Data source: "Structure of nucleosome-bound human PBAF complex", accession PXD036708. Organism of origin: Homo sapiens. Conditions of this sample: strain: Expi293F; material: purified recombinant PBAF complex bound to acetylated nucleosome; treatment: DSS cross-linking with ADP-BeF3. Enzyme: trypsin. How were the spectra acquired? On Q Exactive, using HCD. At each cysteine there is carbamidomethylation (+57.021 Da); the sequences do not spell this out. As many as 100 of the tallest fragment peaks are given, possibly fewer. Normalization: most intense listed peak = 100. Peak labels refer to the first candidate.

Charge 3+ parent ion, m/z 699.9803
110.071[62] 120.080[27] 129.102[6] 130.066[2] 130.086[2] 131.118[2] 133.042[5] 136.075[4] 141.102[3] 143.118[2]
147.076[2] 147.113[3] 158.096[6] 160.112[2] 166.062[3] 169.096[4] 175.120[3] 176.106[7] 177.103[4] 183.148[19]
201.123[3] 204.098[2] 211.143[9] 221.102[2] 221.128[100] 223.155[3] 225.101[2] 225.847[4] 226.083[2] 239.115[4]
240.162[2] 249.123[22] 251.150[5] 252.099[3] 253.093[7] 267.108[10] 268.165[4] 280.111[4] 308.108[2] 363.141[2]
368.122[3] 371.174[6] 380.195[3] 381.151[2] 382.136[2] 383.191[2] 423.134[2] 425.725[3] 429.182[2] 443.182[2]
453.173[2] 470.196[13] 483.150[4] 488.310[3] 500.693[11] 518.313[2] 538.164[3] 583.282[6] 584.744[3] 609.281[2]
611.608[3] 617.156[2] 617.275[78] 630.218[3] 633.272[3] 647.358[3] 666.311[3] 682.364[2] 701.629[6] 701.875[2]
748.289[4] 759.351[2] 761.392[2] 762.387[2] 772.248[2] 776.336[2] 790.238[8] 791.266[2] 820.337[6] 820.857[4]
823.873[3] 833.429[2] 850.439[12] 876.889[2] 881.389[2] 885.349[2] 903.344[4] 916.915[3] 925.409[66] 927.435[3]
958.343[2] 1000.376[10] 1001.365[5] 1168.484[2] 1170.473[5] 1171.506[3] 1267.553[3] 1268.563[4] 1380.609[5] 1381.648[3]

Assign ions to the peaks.
204.098 y2 +NA, 470.196 y4 +HE, 583.282 y5 +I, 682.364 y6 +V, 850.439 y8 +PA, 425.725 y8++, 609.281 y11++ +DHD, 820.337 y14++ +CFD, 876.889 y15++ +L, 925.409 y16++ +P, 617.275 y16+++, 249.123 b2 +TF, 881.389 b7, 453.173 y4-NH3, 833.429 y8-NH3, 916.915 y16-NH3++, 221.128 a2, 141.102 int(PA-CO), 169.096 int(PA), 183.148 int(PL-CO), 211.143 int(PL), 223.155 int(IH-CO), 239.115 int(HE-CO), 251.150 int(IH), 253.093 int(DH), 267.108 int(HE), 268.165 int(PAV), 280.111 int(CF-CO), 308.108 int(CF), 363.141 int(HEN-H2O), 368.122 int(DDH), 371.174 int(PLC), 380.195 int(IHE), 381.151 int(HEN), 383.191 int(DPAV), 423.134 int(CFD), 483.150 int(DDHD), 633.272 int(PLCFD), 110.071 H immonium, 120.080 F immonium, 133.042 C(cam) immonium

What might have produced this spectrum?
TFPLCFDDHDPAVIHENA, 99%